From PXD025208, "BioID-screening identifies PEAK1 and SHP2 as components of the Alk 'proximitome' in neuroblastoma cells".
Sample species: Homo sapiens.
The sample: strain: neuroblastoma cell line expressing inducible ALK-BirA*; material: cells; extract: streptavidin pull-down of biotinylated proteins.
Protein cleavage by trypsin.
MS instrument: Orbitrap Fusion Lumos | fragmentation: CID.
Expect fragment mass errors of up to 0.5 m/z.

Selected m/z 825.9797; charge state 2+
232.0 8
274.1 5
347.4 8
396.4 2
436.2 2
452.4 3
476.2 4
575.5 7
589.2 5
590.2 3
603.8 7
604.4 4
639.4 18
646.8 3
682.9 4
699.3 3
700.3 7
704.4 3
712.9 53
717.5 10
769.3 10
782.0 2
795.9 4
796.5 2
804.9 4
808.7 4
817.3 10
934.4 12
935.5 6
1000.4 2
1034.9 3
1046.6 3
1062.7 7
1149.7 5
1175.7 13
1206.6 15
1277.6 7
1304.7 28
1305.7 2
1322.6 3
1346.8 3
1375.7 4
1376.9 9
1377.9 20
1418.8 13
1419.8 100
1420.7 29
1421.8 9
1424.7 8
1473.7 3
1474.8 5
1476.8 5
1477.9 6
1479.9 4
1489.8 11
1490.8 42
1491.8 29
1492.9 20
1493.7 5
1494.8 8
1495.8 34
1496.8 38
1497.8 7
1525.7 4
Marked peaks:
  232.0 y(2) +GR
  476.2 y(4) +ED
  589.2 y(5) +L
  1149.7 y(7) +K(tmtpro)Q
  575.5 y(7)++
  1206.6 y(8) +G
  603.8 y(8)++
  1277.6 y(9) +A
  639.4 y(9)++
  1424.7 y(10) +F
  712.9 y(10)++
  769.3 y(11)++ +I
  934.4 b(6)
  1062.7 b(7) +Q
  1175.7 b(8) +L
  1304.7 b(9) +E
  1419.8 b(10) +D
  1476.8 b(11) +G
  699.3 y(6)-H2O
  700.3 y(6)-NH3
  935.5 b(6) 13C
  1305.7 b(9) 13C
  1420.7 b(10) 13C
Candidates, best first:
#1 LIFAGK(tmtpro)QLEDGR (confidence 99%)
Mods: a TMTpro tag on K6
Elemental formula: C68[13C]7H124N18[15N]2O21
Calculated monoisotopic mass: 1649.9425 Da
Error: +1.4 ppm
Matched intensity: 50%
Backbone bonds with an ion: 11 of 11
Neutral mass: 1649.945 Da